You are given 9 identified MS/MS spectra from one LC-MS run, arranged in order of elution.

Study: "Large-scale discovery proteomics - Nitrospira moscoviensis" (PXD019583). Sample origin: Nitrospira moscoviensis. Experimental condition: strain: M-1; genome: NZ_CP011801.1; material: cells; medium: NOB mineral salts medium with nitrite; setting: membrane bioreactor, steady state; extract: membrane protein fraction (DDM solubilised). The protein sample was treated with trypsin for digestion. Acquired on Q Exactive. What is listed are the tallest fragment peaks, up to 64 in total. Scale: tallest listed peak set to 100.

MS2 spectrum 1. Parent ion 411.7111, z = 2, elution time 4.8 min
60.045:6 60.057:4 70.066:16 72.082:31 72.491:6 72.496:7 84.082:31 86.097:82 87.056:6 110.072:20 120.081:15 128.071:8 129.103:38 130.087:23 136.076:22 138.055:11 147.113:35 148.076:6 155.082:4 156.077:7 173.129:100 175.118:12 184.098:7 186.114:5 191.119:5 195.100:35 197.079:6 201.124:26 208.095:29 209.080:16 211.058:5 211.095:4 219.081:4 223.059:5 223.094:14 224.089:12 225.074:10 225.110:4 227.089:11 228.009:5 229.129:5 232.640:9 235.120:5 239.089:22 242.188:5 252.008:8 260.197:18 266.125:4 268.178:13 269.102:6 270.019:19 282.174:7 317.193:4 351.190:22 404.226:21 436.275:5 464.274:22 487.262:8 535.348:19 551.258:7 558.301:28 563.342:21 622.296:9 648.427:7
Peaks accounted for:
175.118  y(1)
317.193  y(3)
404.226  y(4)
551.258  y(5)
622.296  y(6)
201.124  b(2)
229.129  y(2)-17
487.262  y(5)-64
558.301  y(6)-64
60.045  a(1)
173.129  a(2)
86.097  imm L/I
Candidates, best first:
#1 SLAM[Oxidation]SAAR 99%
Monoisotopic mass: 821.4065 Da
Backbone bonds with an ion: 5 of 7
Protein's organism: Nitrospira moscoviensis
Observed mass: 821.408 Da

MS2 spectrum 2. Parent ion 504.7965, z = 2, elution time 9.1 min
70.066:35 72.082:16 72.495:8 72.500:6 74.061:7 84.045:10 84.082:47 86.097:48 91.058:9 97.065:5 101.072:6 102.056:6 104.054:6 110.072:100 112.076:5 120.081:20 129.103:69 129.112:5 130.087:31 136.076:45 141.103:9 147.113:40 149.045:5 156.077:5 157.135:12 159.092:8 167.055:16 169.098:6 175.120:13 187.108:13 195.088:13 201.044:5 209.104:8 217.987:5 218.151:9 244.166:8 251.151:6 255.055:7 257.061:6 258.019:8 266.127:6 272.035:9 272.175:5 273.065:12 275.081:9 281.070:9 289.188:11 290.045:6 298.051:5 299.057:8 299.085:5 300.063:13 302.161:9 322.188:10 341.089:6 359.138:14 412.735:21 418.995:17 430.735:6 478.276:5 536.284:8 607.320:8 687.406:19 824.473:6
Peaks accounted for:
147.113  y(1)
218.151  y(2)
289.188  y(3)
687.406  y(7)
412.735  y(8)(2+)
322.188  b(3)
478.276  b(5)
129.103  y(1)-18
130.087  y(1)-17
157.135  a(2)
266.127  int(AHG)
72.082  imm V
84.045  imm E-18
84.082  imm K-17
86.097  imm L/I
102.056  imm E
110.072  imm H
Candidates, best first:
#1 IAHGVIEAAK 99%
Monoisotopic mass: 1007.5764 Da
Backbone bonds with an ion: 6 of 9
Protein's organism: Nitrospira moscoviensis
Observed mass: 1007.578 Da

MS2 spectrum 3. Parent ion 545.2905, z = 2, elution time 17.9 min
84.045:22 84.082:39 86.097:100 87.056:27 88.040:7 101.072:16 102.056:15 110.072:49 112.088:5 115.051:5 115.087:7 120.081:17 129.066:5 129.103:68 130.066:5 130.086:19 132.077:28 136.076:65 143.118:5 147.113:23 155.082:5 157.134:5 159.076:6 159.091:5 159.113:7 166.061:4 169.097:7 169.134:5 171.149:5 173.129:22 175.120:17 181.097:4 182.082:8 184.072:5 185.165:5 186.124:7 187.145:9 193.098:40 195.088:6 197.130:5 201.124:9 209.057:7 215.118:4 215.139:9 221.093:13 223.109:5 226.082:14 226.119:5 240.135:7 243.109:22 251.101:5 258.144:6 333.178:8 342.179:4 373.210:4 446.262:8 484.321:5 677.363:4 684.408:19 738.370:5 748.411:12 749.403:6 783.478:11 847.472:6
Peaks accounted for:
175.120  y(1)
677.363  y(5)
748.411  y(6)
847.472  y(7)
243.109  b(2)
342.179  b(3)
684.408  y(6)-64
783.478  y(7)-64
226.082  b(2)-17
87.056  a(1)
215.118  a(2)
84.045  imm E-18
86.097  imm L/I
101.072  imm Q
102.056  imm E
112.088  imm R-17
Candidates, best first:
#1 NQVAELM[Oxidation]LR 99%
Monoisotopic mass: 1088.5648 Da
Backbone bonds with an ion: 4 of 8
Protein's organism: Nitrospira moscoviensis
Observed mass: 1088.566 Da

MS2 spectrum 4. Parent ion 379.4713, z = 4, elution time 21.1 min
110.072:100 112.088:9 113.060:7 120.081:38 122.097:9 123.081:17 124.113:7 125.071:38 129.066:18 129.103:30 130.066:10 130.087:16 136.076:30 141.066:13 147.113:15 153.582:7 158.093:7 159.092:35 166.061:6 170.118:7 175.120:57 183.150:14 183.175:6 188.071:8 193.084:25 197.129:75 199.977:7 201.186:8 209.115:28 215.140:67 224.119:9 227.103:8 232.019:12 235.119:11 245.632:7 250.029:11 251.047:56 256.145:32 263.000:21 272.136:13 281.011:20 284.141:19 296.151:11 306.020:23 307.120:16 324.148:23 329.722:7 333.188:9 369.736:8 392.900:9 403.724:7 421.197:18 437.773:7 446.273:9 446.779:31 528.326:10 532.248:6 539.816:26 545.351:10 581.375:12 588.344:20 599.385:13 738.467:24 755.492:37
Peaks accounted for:
175.120  y(1)
545.351  y(4)
329.722  y(5)(2+)
755.492  y(6)
446.779  y(7)(2+)
539.816  y(8)(2+)
588.344  y(9)(2+)
158.093  y(1)-17
528.326  y(4)-17
738.467  y(6)-17
369.736  y(6)-17(2+)
437.773  y(7)-18(2+)
215.140  a(2)
421.197  int(PWH)
581.375  int(PLTIR)
110.072  imm H
112.088  imm R-17
159.092  imm W
Candidates, best first:
#1 ELPPWHPLTIRR 99%
Monoisotopic mass: 1513.8518 Da
Backbone bonds with an ion: 7 of 11
Protein's organism: Nitrospira moscoviensis
Observed mass: 1513.856 Da

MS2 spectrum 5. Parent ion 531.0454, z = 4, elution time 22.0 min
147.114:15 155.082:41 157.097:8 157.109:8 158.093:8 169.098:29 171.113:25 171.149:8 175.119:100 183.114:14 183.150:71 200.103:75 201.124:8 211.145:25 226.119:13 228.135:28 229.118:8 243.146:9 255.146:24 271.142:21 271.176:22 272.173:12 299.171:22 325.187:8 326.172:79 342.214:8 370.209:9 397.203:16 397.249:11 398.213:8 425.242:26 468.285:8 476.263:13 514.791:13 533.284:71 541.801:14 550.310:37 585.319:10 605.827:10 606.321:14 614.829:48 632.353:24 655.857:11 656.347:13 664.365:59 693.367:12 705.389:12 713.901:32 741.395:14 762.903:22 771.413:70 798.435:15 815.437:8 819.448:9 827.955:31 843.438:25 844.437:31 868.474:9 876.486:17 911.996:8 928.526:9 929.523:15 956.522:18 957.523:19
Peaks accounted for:
175.119  y(1)
514.791  y(8)(2+)
550.310  y(9)(2+)
614.829  y(10)(2+)
664.365  y(11)(2+)
713.901  y(12)(2+)
771.413  y(13)(2+)
827.955  y(14)(2+)
876.486  y(15)(2+)
911.996  y(16)(2+)
200.103  b(3)
299.171  b(4)
370.209  b(5)
157.109  y(1)-18
158.093  y(1)-17
541.801  y(9)-17(2+)
605.827  y(10)-18(2+)
606.321  y(10)-17(2+)
655.857  y(11)-17(2+)
705.389  y(12)-17(2+)
762.903  y(13)-17(2+)
819.448  y(14)-17(2+)
271.176  a(4)
342.214  a(5)
169.098  int(AP)
171.113  int(AV)
183.150  int(PL-28)
201.124  int(LD-28)
211.145  int(PL)
228.135  int(VQ)
229.118  int(LD)
326.172  int(PLD)
425.242  int(PLDV)
Candidates, best first:
#1 AGAVAPLDVVEAGQEVQRRR 99%
Monoisotopic mass: 2120.1450 Da
Backbone bonds with an ion: 11 of 19
Protein's organism: Nitrospira moscoviensis
Observed mass: 2120.152 Da
Likely also present: AGDRVVTSGLVGGFPR [z=3] - y(2) 272.173, y(4) 476.263, y(5) 533.284, y(6) 632.353, b(9) 843.438, b(10) 956.522

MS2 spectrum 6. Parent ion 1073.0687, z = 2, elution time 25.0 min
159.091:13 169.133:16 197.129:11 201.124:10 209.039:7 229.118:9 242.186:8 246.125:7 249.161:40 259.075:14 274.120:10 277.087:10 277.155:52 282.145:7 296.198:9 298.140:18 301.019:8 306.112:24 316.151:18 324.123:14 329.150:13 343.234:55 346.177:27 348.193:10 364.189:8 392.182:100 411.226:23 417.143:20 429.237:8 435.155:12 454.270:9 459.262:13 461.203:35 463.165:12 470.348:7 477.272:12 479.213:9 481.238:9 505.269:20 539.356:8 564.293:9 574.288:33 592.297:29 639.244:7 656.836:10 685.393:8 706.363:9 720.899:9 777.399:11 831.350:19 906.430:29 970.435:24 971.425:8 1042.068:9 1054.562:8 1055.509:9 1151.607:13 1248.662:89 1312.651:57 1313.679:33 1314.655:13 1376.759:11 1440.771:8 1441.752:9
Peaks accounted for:
343.234  y(3)
685.393  y(7)
1312.651  y(13)
656.836  y(13)(2+)
1440.771  y(14)
277.155  b(2)
392.182  b(3)
505.269  b(4)
592.297  b(5)
454.270  y(4)-18
1054.562  y(11)-64
1151.607  y(12)-64
1248.662  y(13)-64
1376.759  y(14)-64
574.288  b(5)-18
249.161  a(2)
364.189  a(3)
477.272  a(4)
282.145  int(PPS)
298.140  int(AEP)
316.151  int(DLS)
429.237  int(LDLS)
481.238  int(PPSAQ)
Candidates, best first:
#1 YLDLSIKPPSAQM[Oxidation]AAAEPVK 90%
Monoisotopic mass: 2144.1187 Da
Backbone bonds with an ion: 8 of 19
Protein's organism: Nitrospira moscoviensis
Observed mass: 2144.123 Da

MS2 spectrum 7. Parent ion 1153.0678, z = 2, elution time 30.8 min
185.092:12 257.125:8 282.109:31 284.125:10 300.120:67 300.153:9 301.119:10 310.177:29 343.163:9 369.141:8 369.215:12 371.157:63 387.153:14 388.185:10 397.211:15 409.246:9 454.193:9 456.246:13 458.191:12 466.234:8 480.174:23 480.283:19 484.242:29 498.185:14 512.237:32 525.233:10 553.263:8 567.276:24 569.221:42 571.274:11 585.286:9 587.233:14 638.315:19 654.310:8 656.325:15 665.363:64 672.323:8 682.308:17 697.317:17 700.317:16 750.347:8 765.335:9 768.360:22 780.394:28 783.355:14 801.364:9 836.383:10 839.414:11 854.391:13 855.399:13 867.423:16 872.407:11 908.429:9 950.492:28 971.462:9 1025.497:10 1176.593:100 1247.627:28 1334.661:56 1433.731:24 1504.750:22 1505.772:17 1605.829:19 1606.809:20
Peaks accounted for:
310.177  y(2)
409.246  y(3)
480.283  y(4)
665.363  y(6)
780.394  y(7)
950.492  y(9)
1176.593  y(11)
1247.627  y(12)
1334.661  y(13)
1433.731  y(14)
1605.829  y(16)
587.233  b(6)
700.317  b(7)
801.364  b(8)
872.407  b(9)
971.462  b(10)
498.185  b(5)-18
569.221  b(6)-18
682.308  b(7)-18
783.355  b(8)-18
854.391  b(9)-18
672.323  a(7)
185.092  int(SP)
257.125  int(GQA)
282.109  int(PSD-18)
284.125  int(PEG)
300.120  int(PSD)
300.153  int(DAL)
343.163  int(GIDG)
371.157  int(PSDA)
387.153  int(SPSD)
397.211  int(PEGI)
484.242  int(PSDAL)
512.237  int(PEGID)
585.286  int(PSDALT)
855.399  b(9)-18 13C
Candidates, best first:
#1 ESPSDALTAVSAPEGIDGQAVYK 99%
Monoisotopic mass: 2304.1121 Da
Backbone bonds with an ion: 13 of 22
Protein's organism: Nitrospira moscoviensis
Observed mass: 2304.121 Da

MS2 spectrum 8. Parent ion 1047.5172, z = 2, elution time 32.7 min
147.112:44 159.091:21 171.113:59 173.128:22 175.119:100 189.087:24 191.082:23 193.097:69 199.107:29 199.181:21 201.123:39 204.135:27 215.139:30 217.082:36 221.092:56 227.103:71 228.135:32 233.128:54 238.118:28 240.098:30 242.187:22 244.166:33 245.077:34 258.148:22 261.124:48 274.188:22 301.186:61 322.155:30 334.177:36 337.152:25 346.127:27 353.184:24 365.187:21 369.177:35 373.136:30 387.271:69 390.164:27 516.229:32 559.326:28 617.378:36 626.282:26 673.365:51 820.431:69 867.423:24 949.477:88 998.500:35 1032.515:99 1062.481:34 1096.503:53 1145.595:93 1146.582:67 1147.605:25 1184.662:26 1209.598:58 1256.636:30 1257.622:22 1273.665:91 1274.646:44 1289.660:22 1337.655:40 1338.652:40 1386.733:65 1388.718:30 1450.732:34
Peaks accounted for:
175.119  y(1)
274.188  y(2)
387.271  y(3)
559.326  y(5)
673.365  y(6)
820.431  y(7)
949.477  y(8)
1096.503  y(9)
1209.598  y(10)
1337.655  y(11)
1450.732  y(12)
171.113  b(2)
516.229  b(5)
998.500  b(9)
1032.515  y(9)-64
1145.595  y(10)-64
1386.733  y(12)-64
369.177  b(4)-18
626.282  b(6)-18
867.423  b(8)-18
244.166  a(3)
346.127  int(TDE)
373.136  int(DEQ)
1338.652  y(11) 13C
Candidates, best first:
#1 GLTDEQLQLM[Oxidation]EFNGDIVR 99%
Monoisotopic mass: 2093.0099 Da
Backbone bonds with an ion: 13 of 17
Protein's organism: Nitrospira moscoviensis
Observed mass: 2093.020 Da

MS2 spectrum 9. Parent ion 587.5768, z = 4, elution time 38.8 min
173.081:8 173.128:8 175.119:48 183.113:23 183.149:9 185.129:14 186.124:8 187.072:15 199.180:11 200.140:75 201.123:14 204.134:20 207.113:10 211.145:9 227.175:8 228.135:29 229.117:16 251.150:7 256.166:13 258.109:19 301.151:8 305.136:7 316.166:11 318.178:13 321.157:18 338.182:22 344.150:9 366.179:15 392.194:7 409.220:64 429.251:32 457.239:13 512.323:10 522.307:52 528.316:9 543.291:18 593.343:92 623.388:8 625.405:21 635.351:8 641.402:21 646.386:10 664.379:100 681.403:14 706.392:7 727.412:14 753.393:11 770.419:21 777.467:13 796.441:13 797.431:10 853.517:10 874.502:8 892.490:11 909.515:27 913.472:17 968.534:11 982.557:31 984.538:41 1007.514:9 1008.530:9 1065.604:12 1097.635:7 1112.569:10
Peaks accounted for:
204.134  y(2)
318.178  y(3)
681.403  y(6)
796.441  y(7)
909.515  y(8)
1065.604  y(10)
228.135  b(2)
770.419  b(7)
186.124  y(2)-18
301.151  y(3)-17
664.379  y(6)-17
892.490  y(8)-17
753.393  b(7)-17
200.140  a(2)
256.166  int(IAA)
258.109  int(AAD)
366.179  int(LDH)
Candidates, best first:
#1 NLTGRLDIAADAAGVLDHLLNGK 90%
Monoisotopic mass: 2346.2656 Da
Backbone bonds with an ion: 8 of 22
Protein's organism: Nitrospira moscoviensis
Observed mass: 2346.278 Da